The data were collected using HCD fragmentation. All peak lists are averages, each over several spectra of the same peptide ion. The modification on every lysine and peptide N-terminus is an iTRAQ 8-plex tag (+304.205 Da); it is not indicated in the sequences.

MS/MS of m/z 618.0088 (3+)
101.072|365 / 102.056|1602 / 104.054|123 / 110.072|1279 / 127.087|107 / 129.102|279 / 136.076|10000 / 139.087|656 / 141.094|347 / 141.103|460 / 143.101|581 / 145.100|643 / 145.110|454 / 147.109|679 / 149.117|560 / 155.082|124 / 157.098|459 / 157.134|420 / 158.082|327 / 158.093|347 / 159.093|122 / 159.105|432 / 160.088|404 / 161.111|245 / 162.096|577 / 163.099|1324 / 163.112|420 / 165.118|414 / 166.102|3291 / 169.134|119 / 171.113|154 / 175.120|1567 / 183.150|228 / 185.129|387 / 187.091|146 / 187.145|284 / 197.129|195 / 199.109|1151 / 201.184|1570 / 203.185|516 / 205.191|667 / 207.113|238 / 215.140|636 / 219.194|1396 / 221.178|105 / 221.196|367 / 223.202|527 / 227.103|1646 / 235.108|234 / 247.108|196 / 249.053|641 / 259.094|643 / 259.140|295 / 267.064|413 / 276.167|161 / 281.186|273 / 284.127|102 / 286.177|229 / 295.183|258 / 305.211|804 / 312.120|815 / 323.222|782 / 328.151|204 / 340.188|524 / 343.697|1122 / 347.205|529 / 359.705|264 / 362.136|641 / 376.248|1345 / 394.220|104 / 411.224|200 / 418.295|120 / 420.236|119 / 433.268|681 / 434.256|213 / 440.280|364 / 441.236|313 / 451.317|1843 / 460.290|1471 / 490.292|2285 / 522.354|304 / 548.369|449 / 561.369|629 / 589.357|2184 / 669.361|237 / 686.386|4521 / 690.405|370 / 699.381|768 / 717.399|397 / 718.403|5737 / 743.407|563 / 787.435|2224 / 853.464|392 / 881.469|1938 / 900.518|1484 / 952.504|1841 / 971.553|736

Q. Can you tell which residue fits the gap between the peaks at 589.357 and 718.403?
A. A difference of 129.046 is observed; it matches glutamate (E), residue mass 129.043.

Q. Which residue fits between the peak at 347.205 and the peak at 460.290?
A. The residue mass of leucine or isoleucine (L/I) is 113.084, which matches the gap of 113.085.

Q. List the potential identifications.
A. AGGVEYAITPEIATR - 99%

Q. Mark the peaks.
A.
ion	m/z
imm. E	102.056
int(GV-CO)	129.102
imm. Y	136.076
int(GV)	157.098
int(AI-CO)	157.134
y1-NH3	158.093
int(TP-CO)	171.113
y1	175.120
int(AI)	185.129
int(IT-CO)	187.145
int(IT-H2O)	197.129
int(TP)	199.109
int(YA-CO)	207.113
int(IT)	215.140
int(PE)	227.103
int(YA)	235.108
y2-NH3	259.140
y2	276.167
int(AIT)	286.177
tag ion	305.211
int(TPE)	328.151
int(PEI)	340.188
y6++	343.697
y3	347.205
b1	376.248
y7++	394.220
int(PEIA)	411.224
b2	433.268
int(ITPE)	441.236
y4	460.290
b3	490.292
a4	561.369
b4	589.357
y6-NH3	669.361
y6	686.386
a5	690.405
b5	718.403
y7	787.435
a6	853.464
b6	881.469
y8	900.518
b7	952.504
y9	971.553